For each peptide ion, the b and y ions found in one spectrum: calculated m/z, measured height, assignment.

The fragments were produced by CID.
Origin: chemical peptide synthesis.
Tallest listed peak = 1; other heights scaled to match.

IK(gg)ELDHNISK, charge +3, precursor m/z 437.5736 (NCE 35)
147.113 = 0.05 [y1]
234.145 = 0.07 [y2]
243.140 = 0.02 [b3(2+)]
299.682 = 0.34 [b4(2+)]
347.229 = 0.06 [y3]
356.229 = 0.05 [b2]
357.195 = 0.06 [b5(2+)]
413.725 = 0.12 [y7(2+)]
425.725 = 0.31 [b6(2+)]
461.272 = 0.19 [y4]
478.246 = 0.19 [y8(2+)]
482.746 = 0.20 [b7(2+)]
485.272 = 0.07 [b3]
539.288 = 0.18 [b8(2+)]
582.804 = 0.16 [b9(2+)]
599.315 = 1.00 [y9(2+)]
713.383 = 0.13 [b5]
826.442 = 0.01 [y7]
955.484 = 0.01 [y8]
964.485 = 0.02 [b7]

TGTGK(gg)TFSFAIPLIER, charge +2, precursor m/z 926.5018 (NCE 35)
304.162 = 0.02 [y2]
417.246 = 0.02 [y3]
523.306 = 0.01 [y9(2+)]
530.330 = 0.02 [y4]
559.283 = 0.07 [b5]
627.382 = 1.00 [y5]
660.331 = 0.04 [b6]
661.841 = 0.02 [b12(2+)]
740.466 = 0.15 [y6]
768.433 = 0.01 [y12(2+)]
796.943 = 0.02 [y13(2+)]
807.400 = 0.07 [b7]
811.504 = 0.16 [y7]
839.446 = 0.02 [b15(2+)]
847.467 = 0.01 [y14(2+)]
875.978 = 0.03 [y15(2+)]
894.432 = 0.04 [b8]
958.572 = 0.11 [y8]
1041.500 = 0.07 [b9]
1045.604 = 0.18 [y9]
1112.537 = 0.07 [b10]
1192.672 = 0.13 [y10]
1225.621 = 0.39 [b11]
1293.720 = 0.17 [y11]
1435.758 = 0.01 [b13]
1548.842 = 0.02 [b14]
1677.885 = 0.01 [b15]

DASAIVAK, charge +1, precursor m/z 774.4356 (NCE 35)
274.103 = 0.04 [b3]
317.218 = 0.55 [y3]
345.140 = 0.44 [b4]
430.302 = 0.40 [y4]
458.225 = 1.00 [b5]
501.340 = 0.14 [y5]
557.293 = 0.67 [b6]
588.372 = 0.18 [y6]
628.330 = 0.43 [b7]
659.409 = 0.61 [y7]

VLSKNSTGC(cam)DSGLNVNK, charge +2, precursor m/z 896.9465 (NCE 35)
261.156 = 0.07 [y2]
300.192 = 0.02 [b3]
360.224 = 0.10 [y3]
428.287 = 0.05 [b4]
474.267 = 0.21 [y4]
542.330 = 0.18 [b5]
575.264 = 0.02 [b11(2+)]
582.769 = 0.01 [y11(2+)]
587.351 = 0.05 [y5]
629.362 = 0.09 [b6]
644.373 = 0.14 [y6]
660.317 = 0.02 [b13(2+)]
683.307 = 0.03 [y13(2+)]
717.338 = 0.05 [b14(2+)]
730.409 = 0.14 [b7]
731.405 = 0.91 [y7]
747.354 = 0.33 [y14(2+)]
766.872 = 0.08 [b15(2+)]
787.431 = 0.08 [b8]
790.870 = 1.00 [y15(2+)]
823.894 = 0.08 [b16(2+)]
846.432 = 0.16 [y8]
847.412 = 0.20 [y16(2+)]
947.461 = 0.05 [b9]
1006.462 = 0.14 [y9]
1062.488 = 0.65 [b10]
1063.484 = 0.75 [y10]
1149.521 = 0.09 [b11]
1164.531 = 0.34 [y11]
1206.542 = 0.03 [b12]
1251.563 = 0.47 [y12]
1319.626 = 0.17 [b13]
1365.606 = 0.70 [y13]
1433.669 = 0.13 [b14]
1493.701 = 0.02 [y14]
1532.737 = 0.22 [b15]
1580.733 = 0.07 [y15]
1646.780 = 0.05 [b16]

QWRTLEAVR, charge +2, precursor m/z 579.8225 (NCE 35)
175.119 = 0.27 [y1]
274.187 = 0.05 [y2]
345.224 = 0.91 [y3]
422.754 = 0.18 [y7(2+)]
443.233 = 0.09 [b7(2+)]
471.246 = 0.14 [b3]
474.267 = 0.23 [y4]
515.793 = 0.18 [y8(2+)]
587.351 = 0.18 [y5]
685.378 = 0.09 [b5]
688.399 = 0.50 [y6]
814.421 = 1.00 [b6]
885.458 = 0.27 [b7]
984.526 = 0.73 [b8]

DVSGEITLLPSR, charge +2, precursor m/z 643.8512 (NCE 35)
215.103 = 0.03 [b2]
302.135 = 0.02 [b3]
359.156 = 1.00 [b4]
472.288 = 0.80 [y4]
488.199 = 0.11 [b5]
536.803 = 0.10 [y10(2+)]
585.372 = 0.21 [y5]
586.338 = 0.09 [y11(2+)]
601.283 = 0.22 [b6]
686.420 = 0.35 [y6]
702.330 = 0.12 [b7]
799.504 = 0.21 [y7]
815.415 = 0.46 [b8]
928.546 = 0.88 [y8]
985.568 = 0.06 [y9]
1072.600 = 0.10 [y10]

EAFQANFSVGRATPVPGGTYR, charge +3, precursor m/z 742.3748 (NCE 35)
277.140 = 0.02 [y5(2+)]
325.666 = 0.12 [y6(2+)]
348.155 = 0.02 [b3]
423.727 = 0.16 [y8(2+)]
439.230 = 0.05 [y3]
474.251 = 0.04 [y9(2+)]
476.214 = 0.02 [b4]
496.251 = 0.03 [y4]
509.769 = 0.03 [y10(2+)]
547.251 = 0.04 [b5]
553.273 = 0.05 [y5]
587.820 = 0.05 [y11(2+)]
604.296 = 0.14 [b11(2+)]
616.331 = 0.24 [y12(2+)]
639.815 = 0.20 [b12(2+)]
650.326 = 0.52 [y6]
661.294 = 0.08 [b6]
665.865 = 0.14 [y13(2+)]
690.339 = 0.62 [b13(2+)]
709.381 = 0.21 [y14(2+)]
749.394 = 0.01 [y7]
782.915 = 0.10 [y15(2+)]
788.399 = 0.20 [b15(2+)]
808.362 = 0.04 [b7]
836.926 = 0.03 [b16(2+)]
839.937 = 0.25 [y16(2+)]
846.447 = 1.00 [y8]
865.436 = 0.03 [b17(2+)]
875.455 = 0.32 [y17(2+)]
893.947 = 0.03 [b18(2+)]
895.394 = 0.04 [b8]
939.484 = 0.18 [y18(2+)]
944.471 = 0.02 [b19(2+)]
947.495 = 0.07 [y9]
994.463 = 0.03 [b9]
1013.019 = 0.12 [y19(2+)]
1018.532 = 0.06 [y10]
1048.537 = 0.02 [y20(2+)]
1051.484 = 0.02 [b10]
1207.585 = 0.09 [b11]
1278.623 = 0.01 [b12]
1379.670 = 0.07 [b13]

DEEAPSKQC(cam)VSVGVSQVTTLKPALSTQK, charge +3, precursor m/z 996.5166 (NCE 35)
374.119 = 0.03 [b3]
376.219 = 0.03 [y3]
443.201 = 0.01 [b8(2+)]
445.157 = 0.06 [b4]
463.251 = 0.05 [y4]
493.306 = 0.01 [y9(2+)]
523.216 = 0.02 [b9(2+)]
542.209 = 0.01 [b5]
543.830 = 0.03 [y10(2+)]
572.751 = 0.02 [b10(2+)]
576.335 = 0.04 [y5]
594.353 = 0.11 [y11(2+)]
616.267 = 0.04 [b11(2+)]
629.241 = 0.02 [b6]
643.888 = 0.09 [y12(2+)]
647.372 = 0.05 [y6]
665.801 = 0.02 [b12(2+)]
694.312 = 0.09 [b13(2+)]
707.917 = 0.06 [y13(2+)]
743.846 = 0.03 [b14(2+)]
744.425 = 0.68 [y7]
751.433 = 0.08 [y14(2+)]
757.336 = 0.03 [b7]
787.362 = 0.12 [b15(2+)]
800.967 = 0.03 [y15(2+)]
829.478 = 0.04 [y16(2+)]
851.391 = 0.09 [b16(2+)]
872.520 = 1.00 [y8]
885.395 = 0.07 [b8]
900.925 = 0.06 [b17(2+)]
922.528 = 0.27 [y18(2+)]
951.449 = 0.03 [b18(2+)]
972.062 = 0.09 [y19(2+)]
985.604 = 0.28 [y9]
1045.426 = 0.05 [b9]
1052.078 = 0.15 [y20(2+)]
1058.515 = 0.03 [b20(2+)]
1086.652 = 0.12 [y10]
1116.107 = 0.21 [y21(2+)]
1122.562 = 0.05 [b21(2+)]
1144.494 = 0.13 [b10]
1171.089 = 0.08 [b22(2+)]
1180.154 = 0.08 [y22(2+)]
1187.699 = 0.41 [y11]
1206.607 = 0.02 [b23(2+)]
1223.670 = 0.05 [y23(2+)]
1231.526 = 0.02 [b11]
1272.197 = 0.15 [y24(2+)]
1286.768 = 0.09 [y12]
1307.715 = 0.08 [y25(2+)]
1330.594 = 0.15 [b12]
1357.189 = 0.08 [b26(2+)]
1372.237 = 0.03 [y26(2+)]
1387.616 = 0.03 [b13]
1414.826 = 0.06 [y13]
1421.219 = 0.13 [b27(2+)]
1486.684 = 0.06 [b14]
1501.858 = 0.08 [y14]
1657.948 = 0.04 [y16]
1701.775 = 0.02 [b16]
1800.843 = 0.02 [b17]

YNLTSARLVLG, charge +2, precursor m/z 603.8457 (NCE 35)
189.123 = 0.16 [y2]
278.114 = 0.23 [b2]
279.192 = 0.02 [y5(2+)]
288.192 = 0.02 [y3]
391.198 = 0.10 [b3]
401.276 = 0.02 [y4]
460.253 = 0.07 [b8(2+)]
465.293 = 0.03 [y9(2+)]
492.245 = 0.12 [b4]
509.788 = 0.65 [b9(2+)]
522.314 = 0.01 [y10(2+)]
557.377 = 0.54 [y5]
566.330 = 0.83 [b10(2+)]
579.277 = 0.02 [b5]
628.414 = 0.13 [y6]
650.314 = 0.02 [b6]
715.446 = 0.25 [y7]
806.416 = 0.07 [b7]
816.494 = 0.40 [y8]
919.500 = 0.16 [b8]
929.578 = 0.25 [y9]
1018.568 = 1.00 [b9]
1043.621 = 0.01 [y10]